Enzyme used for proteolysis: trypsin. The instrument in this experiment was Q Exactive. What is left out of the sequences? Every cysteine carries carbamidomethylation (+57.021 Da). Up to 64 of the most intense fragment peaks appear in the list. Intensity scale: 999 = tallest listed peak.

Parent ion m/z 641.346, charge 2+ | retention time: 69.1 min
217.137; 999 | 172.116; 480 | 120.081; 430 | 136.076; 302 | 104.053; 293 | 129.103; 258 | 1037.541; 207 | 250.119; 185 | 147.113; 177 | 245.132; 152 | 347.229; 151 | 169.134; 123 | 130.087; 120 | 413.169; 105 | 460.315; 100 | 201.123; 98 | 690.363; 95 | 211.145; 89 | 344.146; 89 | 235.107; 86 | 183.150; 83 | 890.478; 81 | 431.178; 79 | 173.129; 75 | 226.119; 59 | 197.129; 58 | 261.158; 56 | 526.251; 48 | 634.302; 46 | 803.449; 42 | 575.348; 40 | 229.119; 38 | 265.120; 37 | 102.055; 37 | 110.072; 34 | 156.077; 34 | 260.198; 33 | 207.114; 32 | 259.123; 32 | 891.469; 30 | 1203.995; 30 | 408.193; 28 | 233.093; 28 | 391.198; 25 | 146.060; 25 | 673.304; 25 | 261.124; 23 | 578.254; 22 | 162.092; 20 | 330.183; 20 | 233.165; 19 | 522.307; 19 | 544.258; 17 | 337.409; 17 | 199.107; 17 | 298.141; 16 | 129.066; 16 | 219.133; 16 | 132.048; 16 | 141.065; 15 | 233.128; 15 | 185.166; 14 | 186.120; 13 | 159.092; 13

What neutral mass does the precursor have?
M = (m/z − 1.00728) × 2 = 1280.677 Da.

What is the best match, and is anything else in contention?
#1 MIFSIDDLSIK, 99%

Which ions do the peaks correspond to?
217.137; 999 a2 | 172.116; 480 unknown | 120.081; 430 Imm-F | 136.076; 302 unknown | 104.053; 293 Imm-M | 129.103; 258 y1-H2O | 1037.541; 207 y9 | 250.119; 185 unknown | 147.113; 177 y1 | 245.132; 152 b2 | 347.229; 151 y3 | 169.134; 123 unknown | 130.087; 120 y1-NH3 | 413.169; 105 unknown | 460.315; 100 y4 | 201.123; 98 int. SI | 690.363; 95 y6 | 211.145; 89 unknown | 344.146; 89 int. IDD | 235.107; 86 int. FS | 183.150; 83 unknown | 890.478; 81 y8 | 431.178; 79 int. SIDD | 173.129; 75 int. SI-CO | 226.119; 59 unknown | 197.129; 58 unknown | 261.158; 56 int. IF | 526.251; 48 unknown | 634.302; 46 unknown | 803.449; 42 y7 | 575.348; 40 y5 | 229.119; 38 int. ID | 265.120; 37 unknown | 102.055; 37 unknown | 110.072; 34 unknown | 156.077; 34 unknown | 260.198; 33 y2 | 207.114; 32 int. FS-CO | 259.123; 32 unknown | 891.469; 30 unknown | 1203.995; 30 unknown | 408.193; 28 unknown | 233.093; 28 unknown | 391.198; 25 unknown | 146.060; 25 unknown | 673.304; 25 unknown | 261.124; 23 unknown | 578.254; 22 unknown | 162.092; 20 unknown | 330.183; 20 unknown | 233.165; 19 int. IF-CO | 522.307; 19 unknown | 544.258; 17 unknown | 337.409; 17 unknown | 199.107; 17 unknown | 298.141; 16 unknown | 129.066; 16 unknown | 219.133; 16 unknown | 132.048; 16 unknown | 141.065; 15 unknown | 233.128; 15 unknown | 185.166; 14 unknown | 186.120; 13 unknown | 159.092; 13 unknown

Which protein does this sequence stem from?
Helix-turn-helix transcriptional regulator (FUT82_12160, A0AAE6IUY8, Treponema phagedenis), residues 28 to 38.

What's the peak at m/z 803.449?
m/z 803.449: y7, the last 7 residues (IDDLSIK), charge 1+.